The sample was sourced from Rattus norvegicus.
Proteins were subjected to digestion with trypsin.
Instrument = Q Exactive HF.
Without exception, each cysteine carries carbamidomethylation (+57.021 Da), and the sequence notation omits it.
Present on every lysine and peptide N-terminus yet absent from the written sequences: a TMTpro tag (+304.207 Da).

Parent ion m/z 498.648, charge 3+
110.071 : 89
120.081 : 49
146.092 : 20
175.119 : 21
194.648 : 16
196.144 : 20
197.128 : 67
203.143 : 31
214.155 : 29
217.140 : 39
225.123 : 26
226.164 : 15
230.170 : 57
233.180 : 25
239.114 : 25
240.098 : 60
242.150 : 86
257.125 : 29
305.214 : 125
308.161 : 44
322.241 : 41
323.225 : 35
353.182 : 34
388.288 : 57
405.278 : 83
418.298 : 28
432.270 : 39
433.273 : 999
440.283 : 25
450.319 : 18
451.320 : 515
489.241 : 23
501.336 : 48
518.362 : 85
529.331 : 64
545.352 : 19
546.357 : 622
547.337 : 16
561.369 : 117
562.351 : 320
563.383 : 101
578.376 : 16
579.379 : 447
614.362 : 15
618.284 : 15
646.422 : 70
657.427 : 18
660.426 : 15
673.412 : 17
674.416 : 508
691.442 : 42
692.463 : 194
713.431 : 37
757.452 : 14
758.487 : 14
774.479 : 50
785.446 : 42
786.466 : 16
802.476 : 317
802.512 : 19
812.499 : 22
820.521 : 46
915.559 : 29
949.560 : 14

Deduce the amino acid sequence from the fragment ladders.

Precursor m/z = 498.648, charge = 3+, neutral mass = 1492.922 Da.

y ions: C-terminus first, starting mass water plus a proton (19.018):
y1 451.320: +432.302 = K(+304.21)
y2 579.379: +128.059 = Q
y3 692.463: +113.084 = L/I
y4 820.521: +128.058 = Q
From the last y ion up to MH+: 673.41 = residues not identified by this step

b series, N-terminal residue first, counted from a proton (1.007):
b1 433.273: +432.266 = Q with the terminal +304.21
b2 546.357: +113.084 = L/I
b3 674.416: +128.059 = Q
b4 802.476: +128.060 = Q
b5 915.559: +113.083 = L/I
Beyond the last b ion, up to the whole peptide (MH+, less water): 560.36 = a gap consistent with K(+304.21) + Q

Peptide match QLQQLQK; calc. mass 1492.922 Da. The mass differences alone cannot distinguish L from I.

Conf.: 99%
Assignments:
m/z 214.155: int. LQ-CO
m/z 226.164: y1++
m/z 242.150: int. LQ
m/z 257.125: int. QQ
m/z 305.214: tag ion
m/z 405.278: a1
m/z 433.273: b1
m/z 451.320: y1
m/z 518.362: a2
m/z 529.331: b2-NH3
m/z 546.357: b2
m/z 561.369: y2-H2O
m/z 562.351: y2-NH3
m/z 579.379: y2
m/z 646.422: a3
m/z 674.416: b3
m/z 692.463: y3
m/z 774.479: a4
m/z 785.446: b4-NH3
m/z 802.476: b4
m/z 802.512: y4-H2O
m/z 820.521: y4
m/z 915.559: b5